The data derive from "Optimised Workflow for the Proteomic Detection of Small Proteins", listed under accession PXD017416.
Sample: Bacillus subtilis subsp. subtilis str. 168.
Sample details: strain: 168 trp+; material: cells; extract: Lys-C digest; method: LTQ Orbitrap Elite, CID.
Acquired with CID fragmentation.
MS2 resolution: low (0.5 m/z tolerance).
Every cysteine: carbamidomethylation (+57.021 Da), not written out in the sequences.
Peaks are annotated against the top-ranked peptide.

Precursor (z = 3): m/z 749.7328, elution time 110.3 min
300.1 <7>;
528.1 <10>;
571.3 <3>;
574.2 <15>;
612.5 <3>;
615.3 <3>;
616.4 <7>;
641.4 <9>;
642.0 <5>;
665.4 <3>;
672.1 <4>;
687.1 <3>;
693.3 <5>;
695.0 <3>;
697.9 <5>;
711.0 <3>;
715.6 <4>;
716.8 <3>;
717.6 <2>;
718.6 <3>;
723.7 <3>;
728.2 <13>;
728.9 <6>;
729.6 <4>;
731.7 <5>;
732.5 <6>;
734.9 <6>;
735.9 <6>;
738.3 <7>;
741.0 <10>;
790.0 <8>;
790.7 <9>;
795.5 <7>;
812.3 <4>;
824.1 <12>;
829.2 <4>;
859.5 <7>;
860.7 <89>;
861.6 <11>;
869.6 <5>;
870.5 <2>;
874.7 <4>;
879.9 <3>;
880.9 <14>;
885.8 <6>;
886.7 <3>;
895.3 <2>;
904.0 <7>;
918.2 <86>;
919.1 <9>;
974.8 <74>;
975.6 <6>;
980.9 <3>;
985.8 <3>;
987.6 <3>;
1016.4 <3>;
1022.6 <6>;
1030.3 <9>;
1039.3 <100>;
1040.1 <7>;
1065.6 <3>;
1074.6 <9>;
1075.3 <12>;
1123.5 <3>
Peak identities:
ion	m/z
y6	741.0
y11 2+	641.4
y12 2+ +I	697.9
y15 2+ +PDL	860.7
y15 3+	574.2
y16 2+ +D	918.2
y17 2+ +L	974.8
y18 2+ +E	1039.3
y19 2+ +A	1074.6
b3 +VAE	300.1
b5 +LD	528.1
y18-H2O 2+ or y18-NH3 2+	1030.3
Best match: VAELDPDLIIISARQSESYK
Posterior probability: 0.99
PTMs: none
Formula: C99H163N25O34
Calculated mass: 2246.1794 Da
Intensity explained: 61%
Bond coverage: 8 of 19
Protein: Petrobactin-binding protein YclQ (yclQ, P94421)
Location: 111-130
Precursor neutral mass: 2246.177 Da